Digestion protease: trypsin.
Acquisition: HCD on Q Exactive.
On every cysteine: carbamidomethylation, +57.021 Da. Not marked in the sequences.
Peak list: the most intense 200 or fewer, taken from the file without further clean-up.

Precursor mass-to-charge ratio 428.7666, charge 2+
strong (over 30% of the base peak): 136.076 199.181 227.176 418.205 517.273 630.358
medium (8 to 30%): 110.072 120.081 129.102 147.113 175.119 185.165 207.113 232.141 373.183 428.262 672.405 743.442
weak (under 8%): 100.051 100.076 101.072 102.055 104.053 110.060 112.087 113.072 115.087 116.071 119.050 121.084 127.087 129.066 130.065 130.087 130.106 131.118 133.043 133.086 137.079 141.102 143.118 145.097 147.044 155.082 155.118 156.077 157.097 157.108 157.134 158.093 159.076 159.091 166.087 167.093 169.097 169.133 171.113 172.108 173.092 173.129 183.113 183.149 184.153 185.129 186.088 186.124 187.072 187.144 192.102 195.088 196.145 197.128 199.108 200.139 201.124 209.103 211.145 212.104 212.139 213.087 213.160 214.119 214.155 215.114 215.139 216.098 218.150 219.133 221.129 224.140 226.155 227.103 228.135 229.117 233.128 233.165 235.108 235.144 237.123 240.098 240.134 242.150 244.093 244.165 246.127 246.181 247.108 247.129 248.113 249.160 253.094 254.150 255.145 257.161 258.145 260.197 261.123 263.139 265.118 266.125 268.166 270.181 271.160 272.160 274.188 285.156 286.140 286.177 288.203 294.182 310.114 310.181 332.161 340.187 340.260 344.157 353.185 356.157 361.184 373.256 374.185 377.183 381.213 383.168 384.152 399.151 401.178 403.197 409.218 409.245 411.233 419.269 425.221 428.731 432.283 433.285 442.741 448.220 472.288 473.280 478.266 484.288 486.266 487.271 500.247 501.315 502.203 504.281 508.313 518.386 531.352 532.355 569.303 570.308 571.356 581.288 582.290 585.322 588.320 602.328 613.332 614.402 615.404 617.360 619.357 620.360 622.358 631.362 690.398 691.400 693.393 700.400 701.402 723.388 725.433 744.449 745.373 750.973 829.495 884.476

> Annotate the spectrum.
630.358 (y6), 199.181 (a2), 517.273 (y5), 227.176 (b2), 418.205 (y4), 743.442 (y7), 175.119 (y1), 129.102 (internal VG-CO), 232.141 (y2), 185.165 (internal IV-CO), 158.093 (y1-NH3), 401.178 (y4-NH3), 215.114 (y2-NH3), 213.160 (internal IV), 340.260 (b3), 112.087 (imm. R-NH3), 500.247 (y5-NH3), 725.433 (y7-H2O), 157.108 (y1-H2O), 102.055 (imm. E), 361.184 (y3), 631.362 (y6 13C), 613.332 (y6-NH3), 270.181 (internal IVG), 244.093 (internal GEG), 130.106 (internal VG-CO 13C), 157.097 (internal VG), 187.072 (internal GE), 159.076 (internal GE-CO), 344.157 (y3-NH3), 286.140 (internal VGE), 744.449 (y7 13C)

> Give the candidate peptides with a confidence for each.
LIIVGEGR
ID confidence: 99%
Runners-up: none close

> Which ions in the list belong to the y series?
y1, y2, y3, y4, y5, y6 and y7.

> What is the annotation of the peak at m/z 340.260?
m/z 340.260 is b3: the first 3 residues (LII), charge 1+.

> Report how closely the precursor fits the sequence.
Error in ppm: +1.0 (calculated m/z 428.7662).

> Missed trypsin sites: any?
None.